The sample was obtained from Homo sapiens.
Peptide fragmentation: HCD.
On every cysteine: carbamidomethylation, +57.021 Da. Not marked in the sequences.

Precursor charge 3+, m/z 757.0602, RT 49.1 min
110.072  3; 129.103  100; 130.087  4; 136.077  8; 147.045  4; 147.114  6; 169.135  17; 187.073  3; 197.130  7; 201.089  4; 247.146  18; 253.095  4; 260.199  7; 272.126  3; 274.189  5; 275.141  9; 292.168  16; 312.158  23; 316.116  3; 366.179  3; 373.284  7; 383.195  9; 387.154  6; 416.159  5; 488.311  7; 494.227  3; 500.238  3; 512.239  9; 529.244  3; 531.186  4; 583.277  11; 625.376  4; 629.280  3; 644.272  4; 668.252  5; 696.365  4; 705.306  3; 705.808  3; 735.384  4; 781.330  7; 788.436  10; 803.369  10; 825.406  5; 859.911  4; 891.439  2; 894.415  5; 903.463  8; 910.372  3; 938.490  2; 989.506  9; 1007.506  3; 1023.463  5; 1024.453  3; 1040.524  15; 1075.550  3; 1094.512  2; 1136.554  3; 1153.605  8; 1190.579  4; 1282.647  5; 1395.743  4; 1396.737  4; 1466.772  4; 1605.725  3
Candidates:
1) YKPVDAEALELHDYHDIIK: 99%
Modified residues: none
Intensity explained: 67%
Ion assignments: {"y1+": 147.114, "y2+": 260.199, "y3+": 373.284, "y4+": 488.311, "y5+": 625.376, "y6+": 788.436, "y7+": 903.463, "y8+": 1040.524, "y9+": 1153.605, "y10+": 1282.647, "y11+": 1395.743, "y12+": 1466.772, "y17++": 989.506, "b2+": 292.168, "b15++": 891.439, "y1-H2O+": 129.103, "y1-NH3+": 130.087, "b2-NH3+": 275.141, "internal-AEA": 272.126, "internal-PVD": 312.158, "internal-DAE": 316.116, "internal-LHD": 366.179, "internal-PVDA": 383.195, "internal-DAEA": 387.154, "internal-HDY": 416.159, "internal-PVDAE": 512.239, "internal-LHDY": 529.244, "internal-DYHD": 531.186, "internal-PVDAEA": 583.277, "H immonium": 110.072, "Y immonium": 136.077, "y11+ 13C": 1396.737}